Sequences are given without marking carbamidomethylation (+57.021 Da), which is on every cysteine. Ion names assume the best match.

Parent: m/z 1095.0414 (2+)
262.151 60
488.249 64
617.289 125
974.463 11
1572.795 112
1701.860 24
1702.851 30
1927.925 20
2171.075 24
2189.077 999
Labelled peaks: 262.151 y2; 488.249 y4; 617.289 y5; 974.463 b8; 1572.795 b14; 1927.925 b17; 2189.077 p
What it could be:
- SRDEILMEILSGLDEPESR (tentative)
Neutral mass: 2188.068 Da

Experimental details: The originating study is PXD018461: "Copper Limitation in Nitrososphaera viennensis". Organism: Nitrososphaera viennensis EN76. Digestion enzyme: trypsin. Mass spectrometer: Q Exactive Plus. Fragment peaks have been charge-reduced to 1+ wherever their charge could be determined.